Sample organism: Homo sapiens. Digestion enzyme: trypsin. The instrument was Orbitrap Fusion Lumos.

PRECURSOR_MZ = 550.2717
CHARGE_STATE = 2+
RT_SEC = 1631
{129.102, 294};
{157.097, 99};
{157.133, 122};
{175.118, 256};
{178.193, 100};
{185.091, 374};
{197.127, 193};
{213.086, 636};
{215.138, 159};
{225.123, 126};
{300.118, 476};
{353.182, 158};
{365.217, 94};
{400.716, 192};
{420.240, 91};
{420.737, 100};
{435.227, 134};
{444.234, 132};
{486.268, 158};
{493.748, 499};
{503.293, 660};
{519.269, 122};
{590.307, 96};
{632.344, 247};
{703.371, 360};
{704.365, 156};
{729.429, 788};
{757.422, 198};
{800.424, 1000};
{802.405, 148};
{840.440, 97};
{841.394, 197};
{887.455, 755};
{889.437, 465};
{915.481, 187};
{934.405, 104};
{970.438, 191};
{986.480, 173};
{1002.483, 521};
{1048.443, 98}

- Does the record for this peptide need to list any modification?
  No modification to report.

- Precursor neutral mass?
  1098.529 Da, i.e. (m/z − 1.00728) × 2.

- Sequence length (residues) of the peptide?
  Residue count: 11.

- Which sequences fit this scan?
  1. PDSPAEASGLR	almost certain, 99%

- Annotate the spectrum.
  175.118 y(1), 503.293 y(5), 703.371 y(7), 800.424 y(8), 400.716 y(8)^2, 887.455 y(9), 444.234 y(9)^2, 1002.483 y(10), 213.086 b(2), 300.118 b(3), 486.268 y(5)-NH3, 435.227 y(9)-H2O^2, 185.091 a(2)